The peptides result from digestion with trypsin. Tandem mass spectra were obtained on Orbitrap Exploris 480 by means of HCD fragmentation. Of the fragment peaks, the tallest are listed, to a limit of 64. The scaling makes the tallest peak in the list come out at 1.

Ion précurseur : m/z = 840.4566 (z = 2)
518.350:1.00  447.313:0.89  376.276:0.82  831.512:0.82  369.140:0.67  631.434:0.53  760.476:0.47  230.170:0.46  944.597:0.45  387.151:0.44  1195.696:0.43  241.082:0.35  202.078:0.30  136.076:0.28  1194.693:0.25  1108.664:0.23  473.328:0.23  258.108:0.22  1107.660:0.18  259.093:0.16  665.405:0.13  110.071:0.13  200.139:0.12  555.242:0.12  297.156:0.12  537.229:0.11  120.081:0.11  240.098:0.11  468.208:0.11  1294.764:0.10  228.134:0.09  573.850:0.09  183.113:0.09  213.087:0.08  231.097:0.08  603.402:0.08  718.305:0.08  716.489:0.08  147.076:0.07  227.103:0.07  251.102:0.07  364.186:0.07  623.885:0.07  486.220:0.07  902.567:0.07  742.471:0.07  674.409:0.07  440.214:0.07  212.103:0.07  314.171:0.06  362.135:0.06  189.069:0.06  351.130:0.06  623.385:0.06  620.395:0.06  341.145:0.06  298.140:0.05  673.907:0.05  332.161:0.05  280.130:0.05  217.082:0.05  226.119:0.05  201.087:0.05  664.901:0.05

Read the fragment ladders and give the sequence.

Precursor m/z 840.4566 at 2+ works out to 1678.899 Da neutral mass.

y-ion ladder, read starting at the C-terminus, from H2O plus a proton (19.018):
y1 376.276: +357.258 = K(+229.16)
y2 447.313: +71.037 = A
y3 518.350: +71.037 = A
y4 631.434: +113.084 = L/I
y5 760.476: +129.042 = E
y6 831.512: +71.036 = A
y7 944.597: +113.085 = L/I
y8 1107.660: +163.063 = Y
y9 1194.693: +87.033 = S
Interval from the last y ion to the full peptide (MH+): 485.21 = residues not identified by this step

Reading the b ions from the N-terminus, with a proton (1.007) as the start:
b2 259.093: +258.086 = perhaps E + E
b3 387.151: +128.058 = Q
b4 486.220: +99.069 = V

Combined: [258.086]QVSYLAELAAK[TMT6plex]. These steps give only the mass of each gap. Read L as L or I.

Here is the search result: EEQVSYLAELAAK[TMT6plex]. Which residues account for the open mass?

EE weighs 258.085, for the gap of 258.086.
Total: 1678.898 Da calculated, 1678.899 Da from the precursor.

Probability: 99%
Explained peaks: immonium Y at 136.08, internal QV-CO at 200.14, internal AE at 201.09, internal QV at 228.13, tag ion at 230.17, a2 at 231.10, internal EQ-H2O at 240.10, b2-H2O at 241.08, internal SY at 251.10, internal EQ at 258.11, b2 at 259.09, internal LAE at 314.17, internal SYL at 364.19, b3-H2O at 369.14, y1 at 376.28, b3 at 387.15, y2 at 447.31, b4-H2O at 468.21, b4 at 486.22, y3 at 518.35, b5-H2O at 555.24, y4 at 631.43, b6-H2O at 718.31, y5-H2O at 742.47, y5 at 760.48, y6 at 831.51, y7 at 944.60, y8 at 1107.66, y8+i at 1108.66, y9 at 1194.69